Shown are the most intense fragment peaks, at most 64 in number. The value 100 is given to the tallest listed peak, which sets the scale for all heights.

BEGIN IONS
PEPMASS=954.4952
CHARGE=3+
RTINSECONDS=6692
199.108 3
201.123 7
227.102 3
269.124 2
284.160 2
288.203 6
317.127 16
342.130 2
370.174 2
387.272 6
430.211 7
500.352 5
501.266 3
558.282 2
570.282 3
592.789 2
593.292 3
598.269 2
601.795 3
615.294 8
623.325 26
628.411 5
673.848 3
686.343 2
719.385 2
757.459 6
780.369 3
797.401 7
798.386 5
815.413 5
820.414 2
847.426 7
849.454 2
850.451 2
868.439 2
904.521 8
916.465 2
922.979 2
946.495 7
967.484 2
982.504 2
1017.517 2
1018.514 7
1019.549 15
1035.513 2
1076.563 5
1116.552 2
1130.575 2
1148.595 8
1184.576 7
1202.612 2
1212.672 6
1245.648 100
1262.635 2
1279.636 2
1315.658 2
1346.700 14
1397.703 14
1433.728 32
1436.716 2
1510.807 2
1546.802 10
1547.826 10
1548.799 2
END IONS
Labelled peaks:
- 288.203: y2 +LR
- 387.272: y3 +V
- 500.352: y4 +I
- 628.411: y5 +Q
- 757.459: y6 +E
- 904.521: y7 +F
- 1019.549: y8 +D
- 1148.595: y9 +E
- 1245.648: y10 +P
- 623.325: y10++
- 1346.700: y11 +T
- 673.848: y11++
- 1433.728: y12 +S
- 1546.802: y13 +L
- 317.127: b3 +GQM
- 430.211: b4 +L
- 615.294: b6 +NA
- 815.413: b8 +TV
- 916.465: b9 +T
- 1315.658: b13
- 501.266: y8-H2O++
- 1130.575: y9-H2O
- 598.269: b6-NH3
- 797.401: b8-H2O
- 798.386: b8-NH3
- 1184.576: b12-H2O
- 199.108: internal TP
- 201.123: internal TV
- 227.102: internal PE
- 342.130: internal PED
Interpretation: GQMLNATVTAQSLLSTPEDFEQIVLR [confident]
Formula: C124H205N33O42S; Precursor error: -0.1 ppm; Bonds covered: 17 of 25; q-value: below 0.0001; Observed mass: 2860.464 Da

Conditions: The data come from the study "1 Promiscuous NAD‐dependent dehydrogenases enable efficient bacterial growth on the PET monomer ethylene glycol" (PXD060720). This sample is of Paracoccus denitrificans SD1 origin. Recorded for this sample: material: cells. Peptides were produced with trypsin as the protease. The fragmentation method was HCD, and the measurements were made on Orbitrap Exploris 480.